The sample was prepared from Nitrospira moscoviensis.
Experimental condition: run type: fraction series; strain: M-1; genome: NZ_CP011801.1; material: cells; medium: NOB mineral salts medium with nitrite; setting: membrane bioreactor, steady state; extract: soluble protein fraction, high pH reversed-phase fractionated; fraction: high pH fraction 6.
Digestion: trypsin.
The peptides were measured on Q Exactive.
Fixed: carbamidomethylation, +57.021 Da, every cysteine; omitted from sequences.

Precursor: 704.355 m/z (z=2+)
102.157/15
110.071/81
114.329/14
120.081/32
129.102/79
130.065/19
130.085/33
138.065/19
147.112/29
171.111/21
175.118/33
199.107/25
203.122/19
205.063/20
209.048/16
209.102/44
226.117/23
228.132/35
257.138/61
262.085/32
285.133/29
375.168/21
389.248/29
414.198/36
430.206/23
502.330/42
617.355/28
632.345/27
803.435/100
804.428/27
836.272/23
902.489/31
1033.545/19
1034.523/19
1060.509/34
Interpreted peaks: {"y1": 147.112, "y3": 389.248, "y4": 502.330, "y5": 617.355, "y6": 803.435, "y8": 1033.545, "b2": 171.111, "b3": 228.132, "b4": 375.168, "y1-H2O": 129.102, "y1-NH3": 130.085, "int(GGM(ox))": 262.085}
Candidate sequences:
* LGGM(ox)MVWDLNKK | 98%
Molecular formula: C62H102N16O17S2 | Monoisotopic mass: 1406.7050 Da | Bonds covered: 8 of 11 | Neutral mass: 1406.695 Da